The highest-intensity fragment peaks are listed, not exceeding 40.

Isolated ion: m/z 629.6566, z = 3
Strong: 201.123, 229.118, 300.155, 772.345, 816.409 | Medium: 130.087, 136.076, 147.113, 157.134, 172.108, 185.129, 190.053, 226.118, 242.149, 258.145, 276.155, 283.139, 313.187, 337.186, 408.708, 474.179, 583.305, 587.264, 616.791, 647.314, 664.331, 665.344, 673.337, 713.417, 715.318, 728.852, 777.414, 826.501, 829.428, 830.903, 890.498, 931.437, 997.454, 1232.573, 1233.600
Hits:
#1 (+42.01)-M(+15.99)FHLQGPQLLQM(+15.99)LEK, 99%
Mods: acetylation on the N-terminus, oxidation on M1 and oxidation on M12
Molecular formula: C84H135N21O24S2
Theoretical neutral mass: 1885.9430 Da
Mass error: +2.6 ppm
Explained intensity: 38%
Cleavages seen: 10 of 14
Measured neutral mass: 1885.948 Da
What each peak is: 130.087 is y1-NH3 | 147.113 is y1 | 190.053 is b1 | 258.145 is y2-H2O | 276.155 is y2 | 283.139 is int(QGP) | 474.179 is b3 | 587.264 is b4 | 664.331 is y5 | 713.417 is y6-CH4SO | 715.318 is b5 | 772.345 is b6 | 777.414 is y6 | 826.501 is y7-CH4SO | 890.498 is y7 | 997.454 is b8
Likely co-fragmented peptide: DLAIQLGMLDPAEKDEK/3 at m/z 629.32, with 229.118 is b2 | 300.155 is b3 | 816.409 is y7 | 931.437 is y8 | 1232.573 is y11

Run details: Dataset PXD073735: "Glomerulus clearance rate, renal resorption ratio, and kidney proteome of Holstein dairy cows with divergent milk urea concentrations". In terms of species, the sample is from Bos taurus. Sample details: strain: German Holstein; material: kidney cortex and medulla; medium: total mixed ration, 15% crude protein. For digestion, trypsin was used. The instrument in this experiment was Q Exactive HF.